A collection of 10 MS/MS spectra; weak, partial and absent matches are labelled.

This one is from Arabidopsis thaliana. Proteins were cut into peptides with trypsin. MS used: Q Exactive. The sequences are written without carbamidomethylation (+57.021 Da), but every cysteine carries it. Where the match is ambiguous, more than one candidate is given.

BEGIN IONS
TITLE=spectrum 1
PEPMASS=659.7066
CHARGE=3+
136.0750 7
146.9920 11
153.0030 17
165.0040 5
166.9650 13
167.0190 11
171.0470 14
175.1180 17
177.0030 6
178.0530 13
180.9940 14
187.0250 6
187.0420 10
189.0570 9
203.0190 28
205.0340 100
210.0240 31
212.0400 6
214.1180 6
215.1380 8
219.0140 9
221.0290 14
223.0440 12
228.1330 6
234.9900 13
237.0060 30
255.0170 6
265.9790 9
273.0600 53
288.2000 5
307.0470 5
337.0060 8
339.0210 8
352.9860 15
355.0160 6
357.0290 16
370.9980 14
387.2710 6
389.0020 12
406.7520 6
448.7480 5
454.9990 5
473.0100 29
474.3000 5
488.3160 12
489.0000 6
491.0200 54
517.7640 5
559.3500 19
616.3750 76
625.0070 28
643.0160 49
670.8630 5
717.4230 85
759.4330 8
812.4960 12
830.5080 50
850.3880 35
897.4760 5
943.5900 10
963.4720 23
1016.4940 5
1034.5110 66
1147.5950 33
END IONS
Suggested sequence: KSQYLDDIAILTGATVIR
Confidence: 99%
Monoisotopic mass: 1976.0942 Da
Ion assignments:
136.0750: imm(Y)
175.1180: y(1)
288.2000: y(2)
387.2710: y(3)
406.7520: y(8)-H2O++
488.3160: y(4)
517.7640: b(9)++
559.3500: y(5)
616.3750: y(6)
670.8630: y(13)-NH3++
717.4230: y(7)
812.4960: y(8)-H2O
830.5080: y(8)
850.3880: b(7)
943.5900: y(9)
963.4720: b(8)
1016.4940: b(9)-H2O
1034.5110: b(9)
1147.5950: b(10)

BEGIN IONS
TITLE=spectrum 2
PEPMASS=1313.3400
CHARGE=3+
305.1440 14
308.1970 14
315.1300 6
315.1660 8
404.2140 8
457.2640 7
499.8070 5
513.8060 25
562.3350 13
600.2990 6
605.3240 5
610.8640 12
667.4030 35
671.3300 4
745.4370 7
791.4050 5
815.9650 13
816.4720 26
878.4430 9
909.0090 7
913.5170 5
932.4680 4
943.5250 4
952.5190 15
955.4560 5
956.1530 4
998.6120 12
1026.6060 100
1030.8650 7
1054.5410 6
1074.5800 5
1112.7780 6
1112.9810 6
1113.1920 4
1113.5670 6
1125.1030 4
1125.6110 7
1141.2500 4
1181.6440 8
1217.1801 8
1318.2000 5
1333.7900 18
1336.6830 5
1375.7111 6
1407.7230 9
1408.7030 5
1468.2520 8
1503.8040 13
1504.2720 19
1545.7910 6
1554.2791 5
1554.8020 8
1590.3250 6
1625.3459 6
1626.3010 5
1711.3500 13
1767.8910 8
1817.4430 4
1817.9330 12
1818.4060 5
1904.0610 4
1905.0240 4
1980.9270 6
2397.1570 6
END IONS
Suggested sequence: RKPTVYAPLPPLPAEWSPFTLASDDGGAATAAGDLVSGAA
Confidence: 99%
Monoisotopic mass: 3936.9898 Da
Ion assignments:
305.1440: y(4)
308.1970: int PLP
315.1300: int AAGD
315.1660: int AATA
404.2140: y(5)
457.2640: b(8)++
513.8060: b(9)++
562.3350: b(10)++
605.3240: int PPLPAE
610.8640: b(11)++
667.4030: b(12)++
671.3300: y(8)-H2O
745.4370: b(6)
815.9650: b(15)++
816.4720: b(7)
909.0090: b(16)++
913.5170: b(8)
932.4680: y(11)
943.5250: b(17)-H2O++
952.5190: b(17)++
998.6120: a(9)
1026.6060: b(9)
1074.5800: b(19)++
1113.5670: y(14)-H2O
1125.1030: b(20)++
1125.6110: b(20)++ isotope
1181.6440: b(21)++
1217.1801: b(22)++
1318.2000: b(24)++
1333.7900: b(12)
1375.7111: b(25)++
1468.2520: b(28)++
1545.7910: b(30)-NH3++
1554.2791: b(30)++
1625.3459: b(32)++
1711.3500: b(34)++
1767.8910: b(35)++
1817.4430: b(36)++
1817.9330: b(36)++ isotope
1904.0610: b(17)

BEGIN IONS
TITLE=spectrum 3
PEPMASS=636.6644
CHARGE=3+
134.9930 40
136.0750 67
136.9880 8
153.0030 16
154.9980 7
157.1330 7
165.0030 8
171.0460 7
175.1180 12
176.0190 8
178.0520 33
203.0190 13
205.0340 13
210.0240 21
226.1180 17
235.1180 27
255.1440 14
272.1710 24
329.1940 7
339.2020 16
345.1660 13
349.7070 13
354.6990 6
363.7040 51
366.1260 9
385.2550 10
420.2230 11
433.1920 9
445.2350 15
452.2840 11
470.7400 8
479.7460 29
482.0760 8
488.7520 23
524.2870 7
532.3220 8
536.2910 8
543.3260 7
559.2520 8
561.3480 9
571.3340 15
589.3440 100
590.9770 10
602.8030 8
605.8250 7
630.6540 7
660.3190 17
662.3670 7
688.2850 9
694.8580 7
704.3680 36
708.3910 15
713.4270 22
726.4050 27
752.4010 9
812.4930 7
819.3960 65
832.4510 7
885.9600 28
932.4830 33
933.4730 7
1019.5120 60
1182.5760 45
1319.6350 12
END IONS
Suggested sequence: HPQLLHYSIDDGFLPR
Confidence: 99%
Monoisotopic mass: 1906.9690 Da
Ion assignments:
136.0750: imm(Y)
175.1180: y(1)
226.1180: int PQ
235.1180: b(2)
255.1440: y(2)-NH3
272.1710: y(2)
339.2020: int PQL
345.1660: b(3)-H2O
354.6990: b(6)-H2O++
363.7040: b(6)++
385.2550: y(3)
445.2350: b(7)++
452.2840: int PQLL
479.7460: b(8)-H2O++
488.7520: b(8)++
532.3220: y(4)
536.2910: b(9)-H2O++
561.3480: a(5)
571.3340: b(5)-H2O
589.3440: b(5)
590.9770: y(15)+++
602.8030: b(10)++
630.6540: parent-H2O+++
660.3190: b(11)++
704.3680: y(6)
708.3910: b(6)-H2O
726.4050: b(6)
752.4010: int PQLLHY
819.3960: y(7)
885.9600: y(15)++
932.4830: y(8)
1019.5120: y(9)
1182.5760: y(10)
1319.6350: b(11)

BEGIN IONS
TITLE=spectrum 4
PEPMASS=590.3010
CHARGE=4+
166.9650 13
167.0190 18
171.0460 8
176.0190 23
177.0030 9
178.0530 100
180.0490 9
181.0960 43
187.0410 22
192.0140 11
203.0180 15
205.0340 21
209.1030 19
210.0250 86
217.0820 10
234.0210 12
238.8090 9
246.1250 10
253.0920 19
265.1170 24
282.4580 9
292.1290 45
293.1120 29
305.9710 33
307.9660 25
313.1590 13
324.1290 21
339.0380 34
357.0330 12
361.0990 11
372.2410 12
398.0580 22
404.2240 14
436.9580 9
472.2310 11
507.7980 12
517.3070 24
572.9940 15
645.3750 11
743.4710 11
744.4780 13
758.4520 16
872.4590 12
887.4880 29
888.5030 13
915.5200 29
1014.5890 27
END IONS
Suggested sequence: YQAHDPDNQFKVGDVVRLEK
Confidence: 90%
Monoisotopic mass: 2357.1764 Da
Ion assignments:
292.1290: b(2)
372.2410: y(6)++
507.7980: y(9)++
645.3750: y(11)++
743.4710: y(6)
872.4590: y(15)++
915.5200: y(8)
1014.5890: y(9)

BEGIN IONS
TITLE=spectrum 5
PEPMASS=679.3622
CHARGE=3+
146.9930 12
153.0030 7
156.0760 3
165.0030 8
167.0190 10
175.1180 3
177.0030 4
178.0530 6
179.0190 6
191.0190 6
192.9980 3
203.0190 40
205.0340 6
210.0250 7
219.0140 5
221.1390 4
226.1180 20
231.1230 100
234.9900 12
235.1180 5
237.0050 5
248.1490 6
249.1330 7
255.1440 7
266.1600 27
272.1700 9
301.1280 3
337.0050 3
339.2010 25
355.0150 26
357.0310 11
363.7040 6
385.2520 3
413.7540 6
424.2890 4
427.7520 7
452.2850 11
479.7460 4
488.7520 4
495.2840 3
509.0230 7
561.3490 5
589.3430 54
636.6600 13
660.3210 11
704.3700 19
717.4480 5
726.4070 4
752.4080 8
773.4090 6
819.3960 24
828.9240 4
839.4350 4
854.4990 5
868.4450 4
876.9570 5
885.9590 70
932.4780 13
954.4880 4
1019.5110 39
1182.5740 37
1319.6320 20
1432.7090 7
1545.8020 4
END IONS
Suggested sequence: KHPQLLHYSIDDGFLPR
Confidence: 99%
Monoisotopic mass: 2035.0639 Da
Ion assignments:
175.1180: y(1)
226.1180: int PQ
235.1180: int HP
248.1490: b(2)-H2O
249.1330: b(2)-NH3
255.1440: y(2)-NH3
266.1600: b(2)
272.1700: y(2)
301.1280: int HY
339.2010: int PQL
385.2520: y(3)
427.7520: b(7)++
452.2850: int PQLL
589.3430: y(5)
636.6600: y(16)+++
660.3210: y(11)++
704.3700: y(6)
752.4080: int PQLLHY
773.4090: y(13)++
819.3960: y(7)
828.9240: y(14)-NH3++
854.4990: b(7)
876.9570: y(15)-H2O++
885.9590: y(15)++
932.4780: y(8)
954.4880: y(16)++
1019.5110: y(9)
1182.5740: y(10)
1319.6320: y(11)
1432.7090: y(12)
1545.8020: y(13)

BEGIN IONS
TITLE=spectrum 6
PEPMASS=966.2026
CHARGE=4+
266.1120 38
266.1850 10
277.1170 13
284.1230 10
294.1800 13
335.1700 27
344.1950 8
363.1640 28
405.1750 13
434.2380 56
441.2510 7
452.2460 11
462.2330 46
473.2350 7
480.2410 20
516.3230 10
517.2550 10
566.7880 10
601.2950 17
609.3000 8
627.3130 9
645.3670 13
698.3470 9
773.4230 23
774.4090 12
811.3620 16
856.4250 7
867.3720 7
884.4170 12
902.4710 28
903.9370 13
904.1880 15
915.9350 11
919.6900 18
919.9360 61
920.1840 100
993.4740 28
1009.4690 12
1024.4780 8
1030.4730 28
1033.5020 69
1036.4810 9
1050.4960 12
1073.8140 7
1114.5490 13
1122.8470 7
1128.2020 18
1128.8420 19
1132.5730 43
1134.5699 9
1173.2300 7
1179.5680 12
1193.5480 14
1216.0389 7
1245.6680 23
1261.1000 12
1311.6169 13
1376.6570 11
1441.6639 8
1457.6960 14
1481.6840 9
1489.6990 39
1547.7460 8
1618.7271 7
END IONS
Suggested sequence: EGPPVFEQPEMTYEKLM(ox)EYGNMLVMEQENVKR
Confidence: 75%
Other possibilities: EGPPVFEQPEMTYEKLMEYGNM(ox)LVMEQENVKR (prob. 15%)
Ion assignments, assuming the first:
266.1120: b(3)-H2O
277.1170: int FE
284.1230: b(3)
294.1800: int PPV
344.1950: int PVF
363.1640: b(4)-H2O
405.1750: int FEQ
441.2510: int PPVF
452.2460: a(5)
462.2330: b(5)-H2O
473.2350: int PVFE
480.2410: b(5)
516.3230: y(4)
517.2550: y(8)++
566.7880: y(9)++
601.2950: int PVFEQ
609.3000: b(6)-H2O
627.3130: b(6)
645.3670: y(5)
698.3470: int PPVFEQ
773.4230: y(6)
867.3720: b(8)-NH3
884.4170: b(8)
902.4710: y(7)
993.4740: y(24)+++
1033.5020: y(8)
1050.4960: y(17)++
1114.5490: y(18)++
1128.2020: y(27)+++
1132.5730: y(9)
1193.5480: y(29)+++
1245.6680: y(10)
1376.6570: y(22)++
1457.6960: y(24)-CH4SO++
1489.6990: y(24)++
1547.7460: y(13)

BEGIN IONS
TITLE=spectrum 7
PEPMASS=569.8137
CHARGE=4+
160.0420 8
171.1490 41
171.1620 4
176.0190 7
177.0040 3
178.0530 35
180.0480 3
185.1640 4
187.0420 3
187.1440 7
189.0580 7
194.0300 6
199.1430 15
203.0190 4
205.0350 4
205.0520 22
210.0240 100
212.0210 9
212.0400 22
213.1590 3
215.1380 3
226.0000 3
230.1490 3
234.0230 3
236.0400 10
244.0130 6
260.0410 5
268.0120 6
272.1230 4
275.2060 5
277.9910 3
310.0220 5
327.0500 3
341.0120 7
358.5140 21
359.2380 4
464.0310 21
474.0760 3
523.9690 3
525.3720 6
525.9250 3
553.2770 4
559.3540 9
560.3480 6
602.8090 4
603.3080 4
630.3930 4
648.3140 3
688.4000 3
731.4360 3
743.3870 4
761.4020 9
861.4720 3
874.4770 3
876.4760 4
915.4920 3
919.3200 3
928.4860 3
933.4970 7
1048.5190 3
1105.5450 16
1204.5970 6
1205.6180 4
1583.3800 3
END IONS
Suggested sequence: VVLTKETSTIVGDGSTQDAVKK
Confidence: 90%
Monoisotopic mass: 2275.2271 Da; Species: Arabidopsis thaliana
Ion assignments:
171.1490: a(2)
199.1430: b(2)
272.1230: int VGD
275.2060: y(2)
553.2770: y(11)++
602.8090: y(12)++
603.3080: y(12)++ isotope
688.4000: y(6)
876.4760: y(8)
915.4920: y(9)-H2O
933.4970: y(9)
1048.5190: y(10)
1105.5450: y(11)
1204.5970: y(12)

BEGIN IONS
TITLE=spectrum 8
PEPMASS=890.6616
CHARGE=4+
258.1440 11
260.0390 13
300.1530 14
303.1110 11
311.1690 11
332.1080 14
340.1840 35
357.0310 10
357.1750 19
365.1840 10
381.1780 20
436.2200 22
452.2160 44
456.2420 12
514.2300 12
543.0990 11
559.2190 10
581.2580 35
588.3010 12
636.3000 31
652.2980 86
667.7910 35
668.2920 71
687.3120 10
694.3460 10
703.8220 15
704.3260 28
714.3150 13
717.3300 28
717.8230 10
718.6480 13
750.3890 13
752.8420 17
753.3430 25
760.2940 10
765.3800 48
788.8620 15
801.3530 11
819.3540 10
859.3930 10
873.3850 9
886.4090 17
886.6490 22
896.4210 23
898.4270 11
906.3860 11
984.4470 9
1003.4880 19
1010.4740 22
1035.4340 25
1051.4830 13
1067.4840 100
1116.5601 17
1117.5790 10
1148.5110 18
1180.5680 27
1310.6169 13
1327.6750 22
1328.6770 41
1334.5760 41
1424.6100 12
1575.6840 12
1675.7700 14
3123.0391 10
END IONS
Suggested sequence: MSKEVEDSELADVAAVSAGNNYEVGNMIAEAM(ox)AK
Confidence: 90%
Monoisotopic mass: 3558.6164 Da
Ion assignments:
258.1440: int AVS
300.1530: int LAD
303.1110: int GNM
332.1080: int EDS
357.1750: int ADVA
365.1840: y(3)
436.2200: y(4)
636.3000: y(6)
667.7910: b(12)++
704.3260: b(6)
717.3300: b(13)++
752.8420: b(14)++
753.3430: b(14)++ isotope
819.3540: b(7)
886.4090: parent-NH3++++
906.3860: b(8)
984.4470: y(19)-NH3++
1035.4340: b(9)
1051.4830: y(10)
1148.5110: b(10)
1334.5760: b(12)

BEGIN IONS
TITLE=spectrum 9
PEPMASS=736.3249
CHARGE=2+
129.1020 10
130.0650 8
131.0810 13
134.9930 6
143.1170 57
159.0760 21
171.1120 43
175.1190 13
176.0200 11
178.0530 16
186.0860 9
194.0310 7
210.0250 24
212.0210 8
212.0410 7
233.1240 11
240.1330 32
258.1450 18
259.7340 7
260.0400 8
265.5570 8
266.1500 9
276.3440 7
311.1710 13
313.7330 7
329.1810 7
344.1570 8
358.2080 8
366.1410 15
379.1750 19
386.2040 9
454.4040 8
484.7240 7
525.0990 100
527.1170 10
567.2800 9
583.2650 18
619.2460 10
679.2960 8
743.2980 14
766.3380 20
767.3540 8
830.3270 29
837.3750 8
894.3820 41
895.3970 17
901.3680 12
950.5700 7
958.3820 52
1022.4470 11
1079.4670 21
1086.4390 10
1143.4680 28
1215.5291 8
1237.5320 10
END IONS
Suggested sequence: GISAGQGASCGFGM(ox)R
Confidence: 99%
Monoisotopic mass: 1470.6344 Da; Species: Arabidopsis thaliana
Ion assignments:
131.0810: int SA-CO
143.1170: a(2)
159.0760: int SA
171.1120: b(2)
175.1190: y(1)
186.0860: int GQ
240.1330: b(3)-H2O
258.1450: b(3)
311.1710: b(4)-H2O
329.1810: b(4)
344.1570: int SAGQ
358.2080: a(5)
379.1750: y(3)
386.2040: b(5)
583.2650: y(5)
679.2960: y(6)-CH4SO
743.2980: y(6)
830.3270: y(7)
894.3820: y(9)-CH4SO
901.3680: y(8)
958.3820: y(9)
1022.4470: y(10)-CH4SO
1079.4670: y(11)-CH4SO
1086.4390: y(10)
1143.4680: y(11)
1237.5320: y(13)-CH4SO

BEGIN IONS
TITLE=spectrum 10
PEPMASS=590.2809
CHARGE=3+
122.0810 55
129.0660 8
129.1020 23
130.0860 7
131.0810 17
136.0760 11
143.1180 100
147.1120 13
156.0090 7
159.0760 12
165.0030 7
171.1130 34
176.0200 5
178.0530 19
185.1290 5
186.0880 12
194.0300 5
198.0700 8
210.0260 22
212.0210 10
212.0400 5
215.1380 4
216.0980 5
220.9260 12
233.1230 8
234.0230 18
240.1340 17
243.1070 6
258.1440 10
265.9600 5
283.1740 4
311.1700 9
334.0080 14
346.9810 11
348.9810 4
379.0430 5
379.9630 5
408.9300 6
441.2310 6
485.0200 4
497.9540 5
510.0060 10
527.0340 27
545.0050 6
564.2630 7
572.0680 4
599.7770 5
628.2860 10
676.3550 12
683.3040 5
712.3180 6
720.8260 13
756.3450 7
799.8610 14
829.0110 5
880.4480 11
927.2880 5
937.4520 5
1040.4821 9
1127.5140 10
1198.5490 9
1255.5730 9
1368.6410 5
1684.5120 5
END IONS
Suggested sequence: GISAGQGASCGFGMRGQK
Confidence: 99%
Monoisotopic mass: 1767.8145 Da; Species: Arabidopsis thaliana
Ion assignments:
129.0660: int AG
129.1020: y(1)-H2O
130.0860: y(1)-NH3
131.0810: int SA-CO
143.1180: a(2)
147.1120: y(1)
159.0760: int SA
171.1130: b(2)
186.0880: int GQ
216.0980: int SAG
240.1340: b(3)-H2O
243.1070: int GQG
258.1440: b(3)
311.1700: b(4)-H2O
564.2630: y(10)++
599.7770: y(11)++
628.2860: y(12)++
676.3550: y(6)
683.3040: y(13)-H2O++
712.3180: b(9)-NH3
720.8260: y(14)++
756.3450: y(15)++
799.8610: y(16)++
880.4480: y(8)
1040.4821: y(9)
1127.5140: y(10)
1198.5490: y(11)
1255.5730: y(12)